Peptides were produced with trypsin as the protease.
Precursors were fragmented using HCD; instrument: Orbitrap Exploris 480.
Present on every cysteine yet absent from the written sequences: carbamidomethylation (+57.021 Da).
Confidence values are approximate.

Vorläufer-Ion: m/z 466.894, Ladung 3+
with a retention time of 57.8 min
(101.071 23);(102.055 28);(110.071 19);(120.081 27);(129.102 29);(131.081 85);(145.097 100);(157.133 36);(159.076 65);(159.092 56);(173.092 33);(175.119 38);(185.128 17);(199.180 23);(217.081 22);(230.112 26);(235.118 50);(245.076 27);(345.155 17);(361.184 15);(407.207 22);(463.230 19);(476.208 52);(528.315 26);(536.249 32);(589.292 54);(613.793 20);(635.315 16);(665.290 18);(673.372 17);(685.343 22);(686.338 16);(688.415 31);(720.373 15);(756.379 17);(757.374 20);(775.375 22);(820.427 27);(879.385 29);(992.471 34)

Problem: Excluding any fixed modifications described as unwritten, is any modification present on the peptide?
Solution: The answer is no.

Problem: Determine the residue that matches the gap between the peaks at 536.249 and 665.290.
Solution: The observed gap, 129.041, agrees with the residue mass of glutamate (E), 129.043.

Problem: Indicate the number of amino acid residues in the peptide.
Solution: Number of residues: 12.

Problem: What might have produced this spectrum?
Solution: TAPHIDVEETMR (confidence 0.99)

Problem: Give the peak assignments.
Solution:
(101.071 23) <none>;(102.055 28) <imm. E>;(110.071 19) <imm. H>;(120.081 27) <none>;(129.102 29) <none>;(131.081 85) <none>;(145.097 100) <a2>;(157.133 36) <none>;(159.076 65) <none>;(159.092 56) <none>;(173.092 33) <b2>;(175.119 38) <y1>;(185.128 17) <none>;(199.180 23) <none>;(217.081 22) <none>;(230.112 26) <none>;(235.118 50) <none>;(245.076 27) <none>;(345.155 17) <none>;(361.184 15) <none>;(407.207 22) <b4>;(463.230 19) <int. PHID>;(476.208 52) <none>;(528.315 26) <none>;(536.249 32) <y4>;(589.292 54) <none>;(613.793 20) <y10²⁺>;(635.315 16) <b6>;(665.290 18) <y5>;(673.372 17) <none>;(685.343 22) <none>;(686.338 16) <none>;(688.415 31) <none>;(720.373 15) <none>;(756.379 17) <none>;(757.374 20) <none>;(775.375 22) <none>;(820.427 27) <none>;(879.385 29) <y7>;(992.471 34) <b9>

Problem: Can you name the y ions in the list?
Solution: y1, y4, y5, y7 and y10.

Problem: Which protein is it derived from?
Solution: Microcystinase C (RL4573, Q1MAI2, Rhizobium johnstonii), residues 148 to 159; it is shared, with other genes numbering 16.